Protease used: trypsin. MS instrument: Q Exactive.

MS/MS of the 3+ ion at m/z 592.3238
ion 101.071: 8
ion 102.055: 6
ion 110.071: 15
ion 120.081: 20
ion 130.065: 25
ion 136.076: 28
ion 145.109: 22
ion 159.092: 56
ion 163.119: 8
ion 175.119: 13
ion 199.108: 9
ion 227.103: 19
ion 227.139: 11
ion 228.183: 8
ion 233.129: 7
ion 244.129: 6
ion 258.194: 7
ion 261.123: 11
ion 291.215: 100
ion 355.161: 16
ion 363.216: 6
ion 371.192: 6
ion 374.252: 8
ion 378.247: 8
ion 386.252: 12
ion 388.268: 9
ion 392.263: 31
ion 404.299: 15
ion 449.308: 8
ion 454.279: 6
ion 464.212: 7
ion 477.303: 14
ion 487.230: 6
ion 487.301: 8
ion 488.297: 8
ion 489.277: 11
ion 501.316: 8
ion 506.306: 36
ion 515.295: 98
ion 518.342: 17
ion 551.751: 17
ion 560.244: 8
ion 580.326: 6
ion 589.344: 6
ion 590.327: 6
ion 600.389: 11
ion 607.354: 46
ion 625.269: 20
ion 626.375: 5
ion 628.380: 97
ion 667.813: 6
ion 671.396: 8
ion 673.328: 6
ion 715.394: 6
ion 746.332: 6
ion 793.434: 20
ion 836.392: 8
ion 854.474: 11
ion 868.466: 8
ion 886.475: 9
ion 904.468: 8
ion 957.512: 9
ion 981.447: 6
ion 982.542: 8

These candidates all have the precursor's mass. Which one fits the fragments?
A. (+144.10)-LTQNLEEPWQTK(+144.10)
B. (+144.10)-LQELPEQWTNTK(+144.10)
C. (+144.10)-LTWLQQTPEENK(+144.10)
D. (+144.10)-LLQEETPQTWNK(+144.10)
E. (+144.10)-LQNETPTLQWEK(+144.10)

(B)
b and y ions with a match: 4 for A, 11 for B, 2 for C, 3 for D and 3 for E.

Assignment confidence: 99%
Labelled peaks: 291.22 y1 | 515.30 b3 | 628.38 b4 | 159.09 imm W | 607.35 y4 | 506.31 y3 | 392.26 y2 | 145.11 tag ion | 793.43 y5 | 227.10 int(PE) | 355.16 int(PEQ) | 386.25 b2 | 854.47 b6 | 489.28 y3-NH3 | 600.39 a4 | 199.11 int(PE-CO) | 101.07 imm Q | 487.30 a3 | 982.54 b7 | 488.30 y3-H2O | 374.25 y2-H2O | 904.47 y6-NH3 | 258.19 b1 | 589.34 y4-H2O | 371.19 int(QEL) | 102.06 imm E | 590.33 y4-NH3